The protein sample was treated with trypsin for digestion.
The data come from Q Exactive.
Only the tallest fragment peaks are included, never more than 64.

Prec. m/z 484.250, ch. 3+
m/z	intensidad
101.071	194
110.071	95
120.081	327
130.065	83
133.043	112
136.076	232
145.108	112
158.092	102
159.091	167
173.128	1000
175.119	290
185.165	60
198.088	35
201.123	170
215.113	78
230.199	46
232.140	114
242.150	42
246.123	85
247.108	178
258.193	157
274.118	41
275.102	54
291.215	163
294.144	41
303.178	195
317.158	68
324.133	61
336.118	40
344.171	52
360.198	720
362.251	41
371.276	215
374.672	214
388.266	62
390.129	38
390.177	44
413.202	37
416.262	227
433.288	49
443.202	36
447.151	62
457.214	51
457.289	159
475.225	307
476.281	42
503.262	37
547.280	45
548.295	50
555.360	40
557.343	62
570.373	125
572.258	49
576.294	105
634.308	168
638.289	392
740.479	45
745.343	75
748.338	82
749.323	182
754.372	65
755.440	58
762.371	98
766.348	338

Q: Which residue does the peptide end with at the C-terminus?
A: Arginine, written R.

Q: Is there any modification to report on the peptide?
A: Yes. Modification entry: an iTRAQ 4-plex tag on the N-terminus and carbamidomethylation on C4.

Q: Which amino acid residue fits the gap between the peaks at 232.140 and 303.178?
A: With a residue mass of 71.037, alanine (A) matches the gap of 71.038.

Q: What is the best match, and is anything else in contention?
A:
* [iTRAQ4plex]-SAIC[Carbamidomethyl]IQSWWR [0.99]

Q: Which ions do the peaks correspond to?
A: 175.119 -> y1 | 416.262 -> b3 | 303.178 -> b2 | 101.071 -> imm(Q) | 634.308 -> y4 | 159.091 -> imm(W) | 232.140 -> b1 | 145.108 -> cleaved tag | 133.043 -> imm(C(cam)) | 576.294 -> b4 | 158.092 -> y1-NH3 | 762.371 -> y5 | 745.343 -> y5-NH3 | 388.266 -> a3 | 344.171 -> y2-NH3 | 548.295 -> a4 | 547.280 -> y3

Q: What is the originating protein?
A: Unconventional myosin-Ic (Myo1c, Q9WTI7), residues 760 to 769.

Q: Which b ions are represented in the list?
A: b1, b2, b3 and b4.

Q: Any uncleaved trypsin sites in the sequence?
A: No.

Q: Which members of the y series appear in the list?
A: y1, y3, y4 and y5.